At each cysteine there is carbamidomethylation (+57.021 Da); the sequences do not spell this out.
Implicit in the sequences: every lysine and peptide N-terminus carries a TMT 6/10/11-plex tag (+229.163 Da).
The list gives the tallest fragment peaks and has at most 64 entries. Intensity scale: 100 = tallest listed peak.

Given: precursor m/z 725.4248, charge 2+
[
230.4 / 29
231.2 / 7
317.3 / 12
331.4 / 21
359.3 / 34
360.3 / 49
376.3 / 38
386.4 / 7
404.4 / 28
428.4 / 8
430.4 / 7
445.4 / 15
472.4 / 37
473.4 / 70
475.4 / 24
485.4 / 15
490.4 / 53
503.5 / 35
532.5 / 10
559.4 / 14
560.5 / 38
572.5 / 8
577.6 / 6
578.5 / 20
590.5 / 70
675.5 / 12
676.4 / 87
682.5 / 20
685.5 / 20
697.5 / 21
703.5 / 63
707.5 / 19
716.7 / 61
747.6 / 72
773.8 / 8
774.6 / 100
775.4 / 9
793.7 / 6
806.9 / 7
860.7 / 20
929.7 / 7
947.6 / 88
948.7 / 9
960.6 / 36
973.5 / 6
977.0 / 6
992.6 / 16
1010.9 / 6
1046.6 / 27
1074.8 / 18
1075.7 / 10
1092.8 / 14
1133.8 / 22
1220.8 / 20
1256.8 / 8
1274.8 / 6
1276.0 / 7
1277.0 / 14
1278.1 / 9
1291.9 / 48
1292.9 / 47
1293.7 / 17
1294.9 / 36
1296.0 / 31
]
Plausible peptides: {"SSVSLAWNK": "near certain, 99%"}
Elemental formula: C60[13C]8H110N14[15N]2O18
Monoisotopic mass: 1448.8393 Da
Intensity explained: 58%
Backbone bonds with an ion: 8 of 8
Protein match: Titin (Ttn, A2ASS6)
Location: 26806-26814
Species: Mus musculus
Assigned peaks:
b_6+: 774.6
y_6+: 947.6
y_3+: 676.4
y_4+: 747.6
b_4+: 590.5
b_5+: 703.5
parent-H2O++: 716.7
y_2+: 490.4
y_1+ or a_2+: 376.3
y_2-H2O+: 472.4
b_7+: 960.6
b_3+: 503.5
b_2+: 404.4
y_7+: 1046.6
a_3+: 475.4
y_8+: 1133.8
y_5+: 860.7
b_5-H2O+: 685.5
b_8+: 1074.8
b_3-H2O+: 485.4
b_1+: 317.3
b_8+ iso1: 1075.7
y_6+ iso1: 948.7
b_6+ iso1: 775.4
b_4-H2O+: 572.5
b_2-H2O+: 386.4
y_6-H2O+: 929.7

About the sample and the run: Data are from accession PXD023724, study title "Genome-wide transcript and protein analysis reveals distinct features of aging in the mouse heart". Sample from Mus musculus. Cross-sectional aging study of hearts from genetically diverse Diversity Outbred mice at 6, 12 and 18 months of age, combining transcriptome and TMT proteome data to find age-related changes and genetic loci modulating them. Ten mice of mixed age and sex were labelled per TMT 10-plex batch, and each batch was fractionated. Whole hearts lysed in SDS buffer, reduced/alkylated, methanol/chloroform precipitated, Lys-C/trypsin digested, TMT 10-plex labelled, basic reversed-phase fractionated into 24 fractions, LC-MS/MS on Orbitrap Fusion. The sample: strain: Diversity Outbred; material: heart; mixed in run: 10 mice of ages 6, 12 and 18 months, both sexes. Enzyme: trypsin. The measurements used Orbitrap Fusion as the mass spectrometer and CID for fragmentation. Fragment masses are of low resolution, good to about 0.5 m/z.